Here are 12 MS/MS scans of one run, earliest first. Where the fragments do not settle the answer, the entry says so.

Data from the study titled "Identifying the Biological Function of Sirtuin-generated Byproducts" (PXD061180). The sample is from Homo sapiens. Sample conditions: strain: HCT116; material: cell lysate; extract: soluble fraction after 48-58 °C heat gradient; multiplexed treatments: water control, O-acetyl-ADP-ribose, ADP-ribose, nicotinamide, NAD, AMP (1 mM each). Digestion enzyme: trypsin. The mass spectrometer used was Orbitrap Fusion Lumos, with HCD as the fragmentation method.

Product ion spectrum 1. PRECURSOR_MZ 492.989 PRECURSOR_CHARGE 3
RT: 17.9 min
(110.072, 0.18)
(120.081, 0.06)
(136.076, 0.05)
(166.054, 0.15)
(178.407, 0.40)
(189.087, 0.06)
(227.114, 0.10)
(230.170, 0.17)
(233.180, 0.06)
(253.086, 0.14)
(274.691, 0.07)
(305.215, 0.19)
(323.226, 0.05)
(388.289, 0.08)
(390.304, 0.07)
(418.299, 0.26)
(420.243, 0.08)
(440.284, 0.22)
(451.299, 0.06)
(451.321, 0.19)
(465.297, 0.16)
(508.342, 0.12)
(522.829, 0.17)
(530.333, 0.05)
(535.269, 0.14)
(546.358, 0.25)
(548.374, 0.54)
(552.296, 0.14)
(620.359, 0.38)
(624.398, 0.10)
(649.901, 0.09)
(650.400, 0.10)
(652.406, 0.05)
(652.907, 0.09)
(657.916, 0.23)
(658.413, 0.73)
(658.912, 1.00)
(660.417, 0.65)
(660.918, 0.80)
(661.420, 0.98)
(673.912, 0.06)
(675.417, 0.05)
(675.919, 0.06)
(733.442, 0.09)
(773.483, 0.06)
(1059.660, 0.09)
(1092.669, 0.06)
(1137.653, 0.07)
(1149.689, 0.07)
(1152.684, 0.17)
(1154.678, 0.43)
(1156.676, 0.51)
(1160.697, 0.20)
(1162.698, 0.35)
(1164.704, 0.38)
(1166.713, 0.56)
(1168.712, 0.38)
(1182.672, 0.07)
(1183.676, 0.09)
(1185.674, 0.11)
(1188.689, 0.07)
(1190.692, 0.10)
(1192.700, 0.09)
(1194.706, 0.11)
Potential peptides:
1) (+304.21)-IQLNRPK(+304.21) (confidence 50%)
2) (+304.21)-INQLRPK(+304.21) (confidence 10%)
3) something unlisted (confidence 40%)
Different peptides fit this precursor.
Identified fragments under the best match: 274.691 is y2^2+ | 305.215 is whole tag | 390.304 is a1 | 418.299 is b1 | 451.321 is y1 | 465.297 is b5^2+ | 530.333 is y6^2+ | 546.358 is b2 | 548.374 is y2 | 773.483 is b4 | 1059.660 is y6

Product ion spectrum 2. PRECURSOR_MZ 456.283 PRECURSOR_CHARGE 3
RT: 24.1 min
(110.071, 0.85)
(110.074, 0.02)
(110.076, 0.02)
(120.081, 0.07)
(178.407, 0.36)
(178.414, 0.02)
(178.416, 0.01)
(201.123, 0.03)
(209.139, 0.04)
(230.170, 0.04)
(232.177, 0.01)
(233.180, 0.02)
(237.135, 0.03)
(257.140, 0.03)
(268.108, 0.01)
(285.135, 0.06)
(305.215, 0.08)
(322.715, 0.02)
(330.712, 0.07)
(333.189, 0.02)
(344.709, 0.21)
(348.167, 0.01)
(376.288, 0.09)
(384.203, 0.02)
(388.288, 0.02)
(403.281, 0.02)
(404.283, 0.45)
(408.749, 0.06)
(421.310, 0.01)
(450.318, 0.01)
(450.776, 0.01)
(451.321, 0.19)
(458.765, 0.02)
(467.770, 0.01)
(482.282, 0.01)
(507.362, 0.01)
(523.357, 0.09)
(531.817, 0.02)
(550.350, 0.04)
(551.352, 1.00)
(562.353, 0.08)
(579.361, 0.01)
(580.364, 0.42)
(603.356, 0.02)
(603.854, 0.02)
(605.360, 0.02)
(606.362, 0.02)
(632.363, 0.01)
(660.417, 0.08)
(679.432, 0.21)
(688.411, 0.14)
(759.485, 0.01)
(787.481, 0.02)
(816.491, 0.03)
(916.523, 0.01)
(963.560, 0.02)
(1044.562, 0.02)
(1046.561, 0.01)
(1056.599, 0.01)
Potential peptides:
1) (+304.21)-VGTRS(-18.01)EK(+304.21) (confidence 60%)
2) (+304.21)-VGT(-18.01)RSEK(+304.21) (confidence 15%)
3) something unlisted (confidence 25%)
Positional isomers that this scan does not fully resolve.
Identified fragments under the best match: 305.215 is whole tag | 376.288 is a1 | 384.203 is int(GTRS(-18.01)) | 404.283 is b1 | 451.321 is y1 | 458.765 is b6^2+ | 482.282 is y6^2+ | 562.353 is b3 | 580.364 is y2 | 632.363 is y3-17 | 759.485 is a5 | 787.481 is b5 | 916.523 is b6 | 963.560 is y6

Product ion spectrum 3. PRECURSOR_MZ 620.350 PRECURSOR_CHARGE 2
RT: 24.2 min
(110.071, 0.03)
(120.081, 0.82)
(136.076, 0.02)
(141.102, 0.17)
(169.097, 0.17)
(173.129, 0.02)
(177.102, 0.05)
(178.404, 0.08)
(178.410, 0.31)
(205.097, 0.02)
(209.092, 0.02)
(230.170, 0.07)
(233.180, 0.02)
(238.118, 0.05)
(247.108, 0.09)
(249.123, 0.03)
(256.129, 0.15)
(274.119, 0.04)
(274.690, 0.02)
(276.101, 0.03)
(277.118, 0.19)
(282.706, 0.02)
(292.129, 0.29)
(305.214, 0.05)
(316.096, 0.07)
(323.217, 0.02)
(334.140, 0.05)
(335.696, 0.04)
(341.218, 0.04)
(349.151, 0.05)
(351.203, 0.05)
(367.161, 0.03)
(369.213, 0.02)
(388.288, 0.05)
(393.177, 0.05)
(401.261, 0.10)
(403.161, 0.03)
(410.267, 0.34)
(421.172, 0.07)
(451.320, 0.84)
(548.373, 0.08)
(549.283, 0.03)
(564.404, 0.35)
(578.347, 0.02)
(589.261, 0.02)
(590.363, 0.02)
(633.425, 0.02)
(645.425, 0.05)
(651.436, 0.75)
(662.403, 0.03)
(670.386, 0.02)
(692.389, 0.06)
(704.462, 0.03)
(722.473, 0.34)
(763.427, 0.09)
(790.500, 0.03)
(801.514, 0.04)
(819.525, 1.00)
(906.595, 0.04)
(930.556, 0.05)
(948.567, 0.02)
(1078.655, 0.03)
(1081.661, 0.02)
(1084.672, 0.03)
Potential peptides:
1) SGFEPASLK(+304.21) (confidence 99%)
PTMs: a TMTpro tag on K9
Share of listed intensity explained: 79%
Cleavages seen: 6 of 8
Order taken from the database: S1-F3
Identified fragments: 120.081 is immonium F | 141.102 is int(PA-28) | 169.097 is int(PA) | 177.102 is int(GF-28) | 205.097 is int(GF) | 238.118 is int(PAS-18) | 249.123 is int(FE-28) | 256.129 is int(PAS) | 274.119 is b3-18 | 277.118 is int(FE) | 292.129 is b3 | 305.214 is whole tag | 334.140 is int(GFE) | 369.213 is int(PASL) | 393.177 is a4 | 401.261 is y5-18^2+ | 403.161 is b4-18 | 410.267 is y5^2+ | 421.172 is b4 | 451.320 is y1 | 564.404 is y2 | 589.261 is b6 | 633.425 is y3-18 | 651.436 is y3 | 704.462 is y4-18 | 722.473 is y4 | 801.514 is y5-18 | 819.525 is y5 | 930.556 is y6-18 | 948.567 is y6

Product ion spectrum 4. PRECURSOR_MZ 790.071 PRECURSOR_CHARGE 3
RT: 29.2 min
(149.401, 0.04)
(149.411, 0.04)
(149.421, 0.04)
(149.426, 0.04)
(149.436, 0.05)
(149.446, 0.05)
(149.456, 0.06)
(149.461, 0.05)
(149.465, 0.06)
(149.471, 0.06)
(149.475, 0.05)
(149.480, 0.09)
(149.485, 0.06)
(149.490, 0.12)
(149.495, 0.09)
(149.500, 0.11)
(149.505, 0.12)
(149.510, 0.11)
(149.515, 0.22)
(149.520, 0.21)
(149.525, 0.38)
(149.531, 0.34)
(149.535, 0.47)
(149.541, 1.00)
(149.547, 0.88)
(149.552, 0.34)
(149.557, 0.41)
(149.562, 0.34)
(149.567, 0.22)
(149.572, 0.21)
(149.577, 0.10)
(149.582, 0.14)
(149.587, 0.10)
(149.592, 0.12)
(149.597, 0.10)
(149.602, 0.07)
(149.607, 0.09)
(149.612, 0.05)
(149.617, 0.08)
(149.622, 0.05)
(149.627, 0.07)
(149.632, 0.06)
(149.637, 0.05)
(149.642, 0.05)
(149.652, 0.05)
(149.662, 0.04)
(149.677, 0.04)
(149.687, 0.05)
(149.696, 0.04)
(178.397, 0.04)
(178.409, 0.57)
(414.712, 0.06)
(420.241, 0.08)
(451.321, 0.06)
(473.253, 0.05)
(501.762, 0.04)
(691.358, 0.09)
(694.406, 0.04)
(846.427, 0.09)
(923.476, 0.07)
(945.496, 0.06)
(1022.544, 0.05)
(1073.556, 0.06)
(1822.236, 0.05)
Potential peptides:
1) (+304.21)-DPNSQVGAC(+57.02)IVNS(+27.99)ENK(+304.21) (confidence 40%)
2) something unlisted (confidence 60%)
Identified fragments: 420.241 is b1 | 451.321 is y1 | 694.406 is y3 | 846.427 is b5 | 923.476 is y5 | 945.496 is b6 | 1022.544 is y6 | 1073.556 is b8

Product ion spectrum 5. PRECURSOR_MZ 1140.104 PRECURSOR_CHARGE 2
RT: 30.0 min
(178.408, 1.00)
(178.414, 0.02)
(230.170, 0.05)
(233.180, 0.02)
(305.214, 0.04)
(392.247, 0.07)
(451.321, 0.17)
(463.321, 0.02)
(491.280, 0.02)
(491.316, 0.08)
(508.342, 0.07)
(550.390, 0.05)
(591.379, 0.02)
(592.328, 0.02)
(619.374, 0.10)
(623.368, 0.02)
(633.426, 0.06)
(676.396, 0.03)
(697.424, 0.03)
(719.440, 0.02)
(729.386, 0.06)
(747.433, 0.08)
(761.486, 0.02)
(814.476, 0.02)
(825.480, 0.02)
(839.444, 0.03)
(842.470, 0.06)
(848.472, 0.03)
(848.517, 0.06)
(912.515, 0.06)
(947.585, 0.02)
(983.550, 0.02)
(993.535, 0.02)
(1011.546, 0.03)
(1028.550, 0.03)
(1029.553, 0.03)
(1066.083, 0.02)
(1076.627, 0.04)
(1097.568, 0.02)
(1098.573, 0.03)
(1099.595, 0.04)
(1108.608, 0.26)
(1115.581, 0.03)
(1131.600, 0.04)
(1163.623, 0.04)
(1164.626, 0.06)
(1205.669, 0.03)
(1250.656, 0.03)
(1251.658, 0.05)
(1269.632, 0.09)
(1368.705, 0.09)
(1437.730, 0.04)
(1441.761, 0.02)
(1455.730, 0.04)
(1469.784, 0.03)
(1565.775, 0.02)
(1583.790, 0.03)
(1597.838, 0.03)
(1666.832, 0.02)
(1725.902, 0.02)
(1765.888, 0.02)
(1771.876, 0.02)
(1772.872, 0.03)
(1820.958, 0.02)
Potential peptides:
1) (+304.21)-GETHLWSPQVSEDGK(+304.21) isolated at M+1 (confidence 99%)
PTMs: a TMTpro tag on the N-terminus and a TMTpro tag on K15
Share of listed intensity explained: 25%
Cleavages seen: 10 of 14
Order taken from the database: G1-E2, P8-V10, S11-E12
Identified fragments: 305.214 is whole tag | 451.321 is y1 | 491.280 is b2 | 491.316 is y2-17 | 508.342 is y2 | 592.328 is b3 | 623.368 is y3 | 729.386 is b4 | 814.476 is a5 | 839.444 is y5 | 842.470 is b5 | 1028.550 is b6 | 1029.553 is b6 M+1 | 1097.568 is b7-18 | 1098.573 is b7-18 M+1 | 1115.581 is b7 | 1163.623 is y8 | 1164.626 is y8 M+1 | 1250.656 is y9 | 1251.658 is y9 M+1

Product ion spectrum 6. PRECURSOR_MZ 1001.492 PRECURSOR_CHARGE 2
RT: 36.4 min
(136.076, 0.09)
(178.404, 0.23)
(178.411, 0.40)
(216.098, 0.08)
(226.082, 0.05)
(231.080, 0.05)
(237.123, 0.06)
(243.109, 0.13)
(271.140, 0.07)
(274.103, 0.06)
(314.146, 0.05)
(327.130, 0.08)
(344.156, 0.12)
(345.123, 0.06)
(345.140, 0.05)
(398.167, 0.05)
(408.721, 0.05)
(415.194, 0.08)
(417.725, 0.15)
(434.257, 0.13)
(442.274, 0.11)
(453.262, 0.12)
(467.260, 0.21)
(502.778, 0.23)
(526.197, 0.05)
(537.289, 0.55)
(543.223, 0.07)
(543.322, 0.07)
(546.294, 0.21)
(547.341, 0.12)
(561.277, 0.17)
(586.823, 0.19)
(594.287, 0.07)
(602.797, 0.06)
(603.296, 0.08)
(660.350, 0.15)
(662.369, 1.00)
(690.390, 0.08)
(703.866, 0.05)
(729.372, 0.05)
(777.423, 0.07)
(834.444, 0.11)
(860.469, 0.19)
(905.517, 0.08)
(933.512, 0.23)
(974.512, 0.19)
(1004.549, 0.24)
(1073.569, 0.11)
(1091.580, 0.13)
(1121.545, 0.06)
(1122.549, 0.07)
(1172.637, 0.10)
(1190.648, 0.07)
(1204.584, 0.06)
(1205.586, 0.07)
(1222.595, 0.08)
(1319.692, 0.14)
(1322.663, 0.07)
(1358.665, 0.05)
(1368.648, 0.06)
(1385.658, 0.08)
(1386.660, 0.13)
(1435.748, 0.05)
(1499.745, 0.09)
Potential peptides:
1) (+304.21)-ELDPTNM(+15.99)TYITNQAA (confidence 99%)
PTMs: a TMTpro tag on the N-terminus and oxidation on M7
Share of listed intensity explained: 32%
Cleavages seen: 8 of 14
Order taken from the database: P4-T5, I10-A15
Identified fragments: 136.076 is immonium Y | 271.140 is y3-18 | 314.146 is int(NQA) | 344.156 is int(TNQ) | 415.194 is int(TNQA) | 434.257 is b1 | 526.197 is int(NM(+15.99)TY) | 547.341 is b2 | 662.369 is b3 | 860.469 is b5 | 974.512 is b6 | 1121.545 is b7 | 1122.549 is b7 M+1 | 1204.584 is b8-18 | 1205.586 is b8-18 M+1 | 1222.595 is b8 | 1385.658 is b9 | 1386.660 is b9 M+1

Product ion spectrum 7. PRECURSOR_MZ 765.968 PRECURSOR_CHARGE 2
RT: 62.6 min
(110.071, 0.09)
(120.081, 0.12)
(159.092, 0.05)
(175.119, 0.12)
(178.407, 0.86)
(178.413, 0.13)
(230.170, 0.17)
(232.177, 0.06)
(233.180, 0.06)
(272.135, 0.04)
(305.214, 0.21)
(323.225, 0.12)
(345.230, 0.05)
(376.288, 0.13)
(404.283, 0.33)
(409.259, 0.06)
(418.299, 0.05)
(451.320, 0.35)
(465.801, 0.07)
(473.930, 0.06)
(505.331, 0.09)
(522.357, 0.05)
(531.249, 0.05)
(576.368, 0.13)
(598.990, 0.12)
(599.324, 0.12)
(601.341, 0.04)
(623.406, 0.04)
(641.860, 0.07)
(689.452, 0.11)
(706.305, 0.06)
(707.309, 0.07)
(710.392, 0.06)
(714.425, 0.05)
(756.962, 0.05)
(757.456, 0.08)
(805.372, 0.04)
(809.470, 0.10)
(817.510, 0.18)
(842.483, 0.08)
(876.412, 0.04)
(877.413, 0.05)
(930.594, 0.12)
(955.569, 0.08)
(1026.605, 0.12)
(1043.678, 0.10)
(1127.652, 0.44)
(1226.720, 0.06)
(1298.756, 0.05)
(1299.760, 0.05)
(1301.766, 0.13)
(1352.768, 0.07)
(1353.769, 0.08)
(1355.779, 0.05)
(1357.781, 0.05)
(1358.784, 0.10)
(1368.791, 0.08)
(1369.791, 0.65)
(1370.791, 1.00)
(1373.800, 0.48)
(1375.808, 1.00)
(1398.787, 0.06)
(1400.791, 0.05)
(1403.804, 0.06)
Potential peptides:
1) (+304.21)-VTALQLLQANR (confidence 99%)
PTMs: a TMTpro tag on the N-terminus
Share of listed intensity explained: 26%
Cleavages seen: 8 of 10
Order taken from the database: Q8-N10
Identified fragments: 175.119 is y1 | 272.135 is y2-17 | 305.214 is whole tag | 376.288 is a1 | 404.283 is b1 | 505.331 is b2 | 576.368 is b3 | 601.341 is y5 | 689.452 is b4 | 714.425 is y6 | 756.962 is precursor-18^2+ | 757.456 is precursor-17^2+ | 817.510 is b5 | 842.483 is y7 | 930.594 is b6 | 955.569 is y8 | 1026.605 is y9 | 1043.678 is b7 | 1127.652 is y10

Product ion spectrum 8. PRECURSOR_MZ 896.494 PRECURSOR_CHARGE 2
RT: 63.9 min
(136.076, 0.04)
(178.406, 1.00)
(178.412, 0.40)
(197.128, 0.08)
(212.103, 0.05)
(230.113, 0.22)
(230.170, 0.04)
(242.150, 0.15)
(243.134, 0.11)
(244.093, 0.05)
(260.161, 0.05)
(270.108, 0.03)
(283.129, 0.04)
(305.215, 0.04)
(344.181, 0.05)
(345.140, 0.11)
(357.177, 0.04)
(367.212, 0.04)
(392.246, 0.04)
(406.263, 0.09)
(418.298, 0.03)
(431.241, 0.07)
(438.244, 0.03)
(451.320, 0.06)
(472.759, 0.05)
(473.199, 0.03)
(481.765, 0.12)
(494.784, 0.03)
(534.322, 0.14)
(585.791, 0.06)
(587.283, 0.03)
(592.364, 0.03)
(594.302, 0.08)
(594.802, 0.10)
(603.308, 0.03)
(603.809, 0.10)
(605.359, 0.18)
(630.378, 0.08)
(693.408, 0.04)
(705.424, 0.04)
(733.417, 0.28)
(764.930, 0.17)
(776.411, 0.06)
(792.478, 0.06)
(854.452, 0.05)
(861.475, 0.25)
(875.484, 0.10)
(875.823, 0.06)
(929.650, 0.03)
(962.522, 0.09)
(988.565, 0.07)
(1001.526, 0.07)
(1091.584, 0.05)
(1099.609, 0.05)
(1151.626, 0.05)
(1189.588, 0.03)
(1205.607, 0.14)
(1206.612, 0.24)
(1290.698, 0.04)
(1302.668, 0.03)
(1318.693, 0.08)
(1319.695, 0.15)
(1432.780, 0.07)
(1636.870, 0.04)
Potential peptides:
1) (+304.21)-TQAQQTQDLLTQL (confidence 99%)
PTMs: a TMTpro tag on the N-terminus
Share of listed intensity explained: 30%
Cleavages seen: 9 of 12
Order taken from the database: Q7-D8, L10-T11, Q12-L13
Identified fragments: 242.150 is y2-18 | 243.134 is y2-17 | 260.161 is y2 | 305.215 is whole tag | 344.181 is y3-17 | 345.140 is int(TQD) | 357.177 is int(QDL) | 406.263 is b1 | 473.199 is int(QTQD) | 534.322 is b2 | 605.359 is b3 | 705.424 is a4 | 733.417 is b4 | 861.475 is b5 | 962.522 is b6 | 1205.607 is b8 | 1290.698 is a9 | 1318.693 is b9

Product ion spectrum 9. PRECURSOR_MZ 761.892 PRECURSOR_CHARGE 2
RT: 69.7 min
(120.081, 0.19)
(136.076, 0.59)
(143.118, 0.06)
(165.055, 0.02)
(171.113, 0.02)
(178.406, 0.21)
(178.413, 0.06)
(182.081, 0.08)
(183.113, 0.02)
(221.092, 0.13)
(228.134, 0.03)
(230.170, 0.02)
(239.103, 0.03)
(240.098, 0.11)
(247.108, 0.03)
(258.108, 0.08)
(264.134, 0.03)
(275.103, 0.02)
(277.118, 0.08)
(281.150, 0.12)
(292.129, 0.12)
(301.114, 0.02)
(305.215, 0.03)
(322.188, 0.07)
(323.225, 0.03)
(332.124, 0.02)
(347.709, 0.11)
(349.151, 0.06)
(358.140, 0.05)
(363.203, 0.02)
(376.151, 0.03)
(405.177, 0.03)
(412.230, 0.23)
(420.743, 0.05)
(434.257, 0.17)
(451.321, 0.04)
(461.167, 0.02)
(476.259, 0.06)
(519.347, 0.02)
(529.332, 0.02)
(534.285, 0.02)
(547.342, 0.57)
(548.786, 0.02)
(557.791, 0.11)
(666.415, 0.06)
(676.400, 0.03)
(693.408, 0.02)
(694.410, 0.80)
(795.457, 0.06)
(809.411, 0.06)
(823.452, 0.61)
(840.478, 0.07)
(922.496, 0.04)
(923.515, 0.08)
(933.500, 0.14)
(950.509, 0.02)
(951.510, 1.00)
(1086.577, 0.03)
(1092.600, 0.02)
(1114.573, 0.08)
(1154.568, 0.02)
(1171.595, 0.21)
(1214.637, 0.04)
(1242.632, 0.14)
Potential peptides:
1) (+304.21)-ELFEQYGAVY (confidence 99%)
PTMs: a TMTpro tag on the N-terminus
Share of listed intensity explained: 79%
Cleavages seen: 9 of 9
Order taken from the database: none
Identified fragments: 120.081 is immonium F | 136.076 is immonium Y | 143.118 is int(AV-28) | 171.113 is int(AV) | 182.081 is y1 | 221.092 is int(YG) | 228.134 is int(GAV) | 240.098 is int(EQ-18) | 258.108 is int(EQ) | 264.134 is int(QY-28) | 277.118 is int(FE) | 281.150 is y2 | 292.129 is int(QY) | 305.215 is whole tag | 349.151 is int(QYG) | 405.177 is int(FEQ) | 434.257 is b1 | 519.347 is a2 | 529.332 is b2-18 | 547.342 is b2 | 666.415 is a3 | 676.400 is b3-18 | 694.410 is b3 | 795.457 is a4 | 823.452 is b4 | 923.515 is a5 | 933.500 is b5-18 | 951.510 is b5 | 1086.577 is a6 | 1114.573 is b6 | 1154.568 is b7-17 | 1171.595 is b7 | 1214.637 is a8 | 1242.632 is b8

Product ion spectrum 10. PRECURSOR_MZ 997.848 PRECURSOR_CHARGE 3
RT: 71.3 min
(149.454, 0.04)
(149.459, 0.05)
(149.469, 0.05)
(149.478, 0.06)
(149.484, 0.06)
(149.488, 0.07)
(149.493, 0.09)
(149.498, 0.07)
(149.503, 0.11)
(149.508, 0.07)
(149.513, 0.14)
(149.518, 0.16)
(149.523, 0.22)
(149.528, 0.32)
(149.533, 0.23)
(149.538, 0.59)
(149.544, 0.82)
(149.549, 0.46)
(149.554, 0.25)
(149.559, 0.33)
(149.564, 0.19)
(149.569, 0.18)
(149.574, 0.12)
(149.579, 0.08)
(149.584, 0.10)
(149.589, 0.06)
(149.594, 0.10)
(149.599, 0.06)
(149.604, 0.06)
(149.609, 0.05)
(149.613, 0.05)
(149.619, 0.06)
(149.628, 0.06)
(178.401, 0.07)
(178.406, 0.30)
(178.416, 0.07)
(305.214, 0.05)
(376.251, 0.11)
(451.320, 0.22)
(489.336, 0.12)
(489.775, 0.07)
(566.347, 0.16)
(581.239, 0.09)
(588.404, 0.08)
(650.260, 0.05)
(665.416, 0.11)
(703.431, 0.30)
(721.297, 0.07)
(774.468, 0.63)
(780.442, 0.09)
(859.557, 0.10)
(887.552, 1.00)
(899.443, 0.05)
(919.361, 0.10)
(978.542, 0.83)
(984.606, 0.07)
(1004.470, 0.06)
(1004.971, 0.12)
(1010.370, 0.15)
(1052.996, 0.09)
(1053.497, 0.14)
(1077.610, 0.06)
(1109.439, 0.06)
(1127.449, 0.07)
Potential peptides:
1) (+304.21)-AIVDALPPPC(+57.02)ES(+27.99)AC(+57.02)TVPTDVDK(+304.21) (confidence 55%)
2) (+304.21)-AIVDALPPPC(+57.02)ESAC(+57.02)T(+27.99)VPTDVDK(+304.21) (confidence 30%)
3) something unlisted (confidence 15%)
Positional isomers that this scan does not fully resolve.
Identified fragments under the best match: 305.214 is whole tag | 376.251 is b1 | 451.320 is y1 | 489.336 is b2 | 489.775 is y6^2+ | 566.347 is y2 | 581.239 is int(PPPC(+57.02)E) | 588.404 is b3 | 665.416 is y3 | 703.431 is b4 | 774.468 is b5 | 780.442 is y4 | 859.557 is a6 | 887.552 is b6 | 978.542 is y6 | 984.606 is b7 | 1004.470 is y15^2+ | 1004.971 is y15^2+ M+1 | 1052.996 is y16^2+ | 1053.497 is y16^2+ M+1 | 1077.610 is y7

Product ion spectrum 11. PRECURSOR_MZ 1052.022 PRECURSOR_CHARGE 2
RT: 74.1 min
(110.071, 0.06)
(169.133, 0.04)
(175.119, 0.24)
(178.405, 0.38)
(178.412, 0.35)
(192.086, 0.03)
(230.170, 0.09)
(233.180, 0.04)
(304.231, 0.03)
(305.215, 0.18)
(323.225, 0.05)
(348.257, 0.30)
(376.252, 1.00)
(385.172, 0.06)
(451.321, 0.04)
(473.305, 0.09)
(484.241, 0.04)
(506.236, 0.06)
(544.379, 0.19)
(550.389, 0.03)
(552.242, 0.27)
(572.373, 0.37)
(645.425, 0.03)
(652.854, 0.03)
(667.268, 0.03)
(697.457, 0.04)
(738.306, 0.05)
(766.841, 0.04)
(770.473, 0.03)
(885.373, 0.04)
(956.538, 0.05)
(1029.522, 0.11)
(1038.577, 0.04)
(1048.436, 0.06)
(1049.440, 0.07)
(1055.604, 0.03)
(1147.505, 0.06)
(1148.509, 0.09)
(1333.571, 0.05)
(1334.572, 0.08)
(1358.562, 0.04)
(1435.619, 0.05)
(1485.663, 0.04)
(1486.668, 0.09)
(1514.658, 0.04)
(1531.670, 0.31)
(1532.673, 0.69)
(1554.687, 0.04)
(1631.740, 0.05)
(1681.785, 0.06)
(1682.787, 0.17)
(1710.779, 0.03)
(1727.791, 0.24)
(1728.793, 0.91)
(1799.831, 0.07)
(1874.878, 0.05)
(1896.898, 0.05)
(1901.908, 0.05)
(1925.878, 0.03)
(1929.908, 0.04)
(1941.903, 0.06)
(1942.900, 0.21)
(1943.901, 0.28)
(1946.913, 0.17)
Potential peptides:
1) (+304.21)-APVPTGEVYFADS(+27.99)FDR (confidence 85%)
2) something unlisted (confidence 15%)
PTMs: a TMTpro tag on the N-terminus and formylation on S13
Share of listed intensity explained: 45%
Cleavages seen: 11 of 15
Order taken from the database: P4-T5, G6-E7, S13-D15
Identified fragments: 175.119 is y1 | 305.215 is whole tag | 348.257 is a1 | 376.252 is b1 | 385.172 is int(PTGE) | 473.305 is b2 | 484.241 is int(PTGEV) | 544.379 is a3 | 552.242 is y4 | 572.373 is b3 | 667.268 is y5 | 738.306 is y6 | 770.473 is b5 | 885.373 is y7 | 956.538 is b7 | 1048.436 is y8 | 1049.440 is y8 M+1 | 1055.604 is b8 | 1147.505 is y9 | 1333.571 is y11 | 1334.572 is y11 M+1 | 1531.670 is y13 | 1710.779 is y15-17 | 1727.791 is y15

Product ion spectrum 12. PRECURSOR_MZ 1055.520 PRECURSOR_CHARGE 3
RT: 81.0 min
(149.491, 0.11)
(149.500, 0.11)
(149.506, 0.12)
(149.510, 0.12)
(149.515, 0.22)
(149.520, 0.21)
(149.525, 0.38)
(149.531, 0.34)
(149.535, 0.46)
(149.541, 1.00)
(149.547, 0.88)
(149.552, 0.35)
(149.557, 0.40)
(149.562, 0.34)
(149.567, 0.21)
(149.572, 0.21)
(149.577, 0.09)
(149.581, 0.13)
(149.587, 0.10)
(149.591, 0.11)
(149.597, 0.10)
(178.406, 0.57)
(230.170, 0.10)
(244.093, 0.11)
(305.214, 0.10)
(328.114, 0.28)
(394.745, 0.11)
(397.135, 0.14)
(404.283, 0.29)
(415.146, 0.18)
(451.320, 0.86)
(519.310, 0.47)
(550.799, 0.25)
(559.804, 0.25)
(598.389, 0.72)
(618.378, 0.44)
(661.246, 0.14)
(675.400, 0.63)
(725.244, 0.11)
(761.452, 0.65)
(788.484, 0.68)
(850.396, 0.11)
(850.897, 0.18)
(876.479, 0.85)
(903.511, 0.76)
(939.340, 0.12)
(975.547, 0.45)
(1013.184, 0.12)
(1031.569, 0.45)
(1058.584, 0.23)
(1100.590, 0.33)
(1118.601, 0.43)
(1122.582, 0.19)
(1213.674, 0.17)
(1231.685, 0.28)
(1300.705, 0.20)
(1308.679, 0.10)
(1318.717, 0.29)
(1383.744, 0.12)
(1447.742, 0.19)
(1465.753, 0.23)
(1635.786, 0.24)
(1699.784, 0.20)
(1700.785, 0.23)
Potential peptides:
1) (+304.21)-VDIGLDQ(+0.98)SLSMPDDSYM(+15.99)VDYFK(+304.21) isolated at M+1 (confidence 75%)
2) (+304.21)-VDIGLDQSLSMPDDSYM(+15.99)VDYFK(+304.21) isolated at M+2 (confidence 15%)
The extra dalton could be deamidation or an isotope peak.
Identified fragments under the best match: 305.214 is whole tag | 328.114 is int(PDD) | 404.283 is b1 | 415.146 is int(PDDS) | 451.320 is y1 | 519.310 is b2 | 598.389 is y2 | 725.244 is int(PDDSYM(+15.99)) | 761.452 is y3 | 850.396 is y11^2+ | 850.897 is y11^2+ M+1 | 876.479 is y4 | 975.547 is y5 | 1058.584 is y6-64 | 1122.582 is y6 | 1308.679 is y8-64 | 1447.742 is b11-17 | 1635.786 is y11-64 | 1699.784 is y11 | 1700.785 is y11 M+1